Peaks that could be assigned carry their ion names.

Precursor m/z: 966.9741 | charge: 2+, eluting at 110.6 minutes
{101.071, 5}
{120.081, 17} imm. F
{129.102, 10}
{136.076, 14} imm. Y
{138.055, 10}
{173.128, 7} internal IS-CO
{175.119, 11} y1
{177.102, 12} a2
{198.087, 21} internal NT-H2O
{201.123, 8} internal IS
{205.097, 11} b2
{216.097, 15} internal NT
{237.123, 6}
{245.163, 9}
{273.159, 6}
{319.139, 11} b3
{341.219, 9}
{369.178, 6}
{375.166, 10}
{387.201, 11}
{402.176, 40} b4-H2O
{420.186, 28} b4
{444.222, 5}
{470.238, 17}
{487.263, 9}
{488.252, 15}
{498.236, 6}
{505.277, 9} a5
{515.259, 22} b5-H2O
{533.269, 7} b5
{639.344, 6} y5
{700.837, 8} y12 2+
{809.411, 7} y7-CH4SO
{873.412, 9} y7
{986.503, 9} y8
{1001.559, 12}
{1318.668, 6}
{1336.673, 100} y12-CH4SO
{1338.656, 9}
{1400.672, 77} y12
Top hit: GFNTLPSTEISM(ox)YTLSR (0.99)
PTMs: oxidation on M12
Elemental formula: C84H133N21O29S
Calculated mass: 1931.9299 Da
Precursor mass error: +1.9 ppm
Matched intensity: 74%
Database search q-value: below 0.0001
Protein: Voltage-dependent calcium channel gamma-2 subunit (Cacng2, O88602)
Protein's organism: Mus musculus
Stretches of unproven order: G1-F2, P6-E9, S11-M12, Y13-S16

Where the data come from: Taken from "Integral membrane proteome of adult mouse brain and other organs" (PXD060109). Source organism: Mus musculus. Experimental condition: genotype: wild type; material: forebrain; extract: integral membrane fraction (carbonate-extracted); time: adult. Digestion of the proteins employed trypsin.